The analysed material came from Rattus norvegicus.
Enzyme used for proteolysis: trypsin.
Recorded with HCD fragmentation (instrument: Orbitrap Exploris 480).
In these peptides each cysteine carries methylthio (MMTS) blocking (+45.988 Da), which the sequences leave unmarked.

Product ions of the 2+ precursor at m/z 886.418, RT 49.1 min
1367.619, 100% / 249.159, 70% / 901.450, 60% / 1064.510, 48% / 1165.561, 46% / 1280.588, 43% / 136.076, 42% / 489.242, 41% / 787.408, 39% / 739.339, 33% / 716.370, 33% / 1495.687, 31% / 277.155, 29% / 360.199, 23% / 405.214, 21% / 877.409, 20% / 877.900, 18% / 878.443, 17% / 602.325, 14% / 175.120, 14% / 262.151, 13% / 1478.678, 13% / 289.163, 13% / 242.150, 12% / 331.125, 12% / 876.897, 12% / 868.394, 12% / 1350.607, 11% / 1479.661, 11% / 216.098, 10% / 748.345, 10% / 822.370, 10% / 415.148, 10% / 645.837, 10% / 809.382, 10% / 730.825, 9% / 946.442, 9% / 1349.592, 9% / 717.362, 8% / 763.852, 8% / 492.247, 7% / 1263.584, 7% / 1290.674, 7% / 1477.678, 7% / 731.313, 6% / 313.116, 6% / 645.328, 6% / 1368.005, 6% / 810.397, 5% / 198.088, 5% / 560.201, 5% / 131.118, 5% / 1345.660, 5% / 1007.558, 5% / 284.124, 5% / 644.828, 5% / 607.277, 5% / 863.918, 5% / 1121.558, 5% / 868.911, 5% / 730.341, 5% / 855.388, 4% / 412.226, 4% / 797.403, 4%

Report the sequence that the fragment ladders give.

The precursor sits at m/z 886.418 with charge 2+, so the neutral mass is 1770.821 Da.

Here is the y series, read from the C-terminus and starting from water plus a proton (19.018):
y1 175.120: +156.102 = R
y2 289.163: +114.043 = N
y3 360.199: +71.036 = A
y4 489.242: +129.043 = E
y5 602.325: +113.083 = L/I
y6 716.370: +114.045 = N
y7 787.408: +71.038 = A
y8 901.450: +114.042 = N
y9 1064.510: +163.060 = Y
y10 1165.561: +101.051 = T
y11 1280.588: +115.027 = D
y12 1367.619: +87.031 = S
y13 1495.687: +128.068 = Q
Step from the final y ion to the whole peptide (MH+): 276.14 = maybe L/I + Y; order not shown

Reading from the N-terminal end, the b series starts at a proton (1.007):
b2 277.155: +276.148 = maybe L/I + Y; order not shown
b3 405.214: +128.059 = Q
b4 492.247: +87.033 = S
b5 607.277: +115.030 = D

Partial sequence: [gap 276.148]QSDTYNANLEANR. I and L are not distinguished.

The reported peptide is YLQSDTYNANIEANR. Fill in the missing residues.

276.148 Da is YL, whose residues add up to 276.147.
Calculated mass 1770.817 Da; observed 1770.821 Da.

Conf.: very high, 99%
Annotation: 136.076 is imm. Y; 175.120 is y(1); 198.088 is internal QS-H2O; 216.098 is internal QS; 242.150 is internal LQ; 249.159 is a(2); 277.155 is b(2); 289.163 is y(2); 313.116 is internal QSD-H2O; 331.125 is internal QSD; 360.199 is y(3); 405.214 is b(3); 489.242 is y(4); 492.247 is b(4); 602.325 is y(5); 607.277 is b(5); 716.370 is y(6); 739.339 is y(13)-H2O++; 748.345 is y(13)++; 787.408 is y(7); 877.409 is prec-H2O++; 877.900 is prec-NH3++; 901.450 is y(8); 1064.510 is y(9); 1165.561 is y(10); 1280.588 is y(11); 1350.607 is y(12)-NH3; 1367.619 is y(12); 1477.678 is y(13)-H2O; 1495.687 is y(13)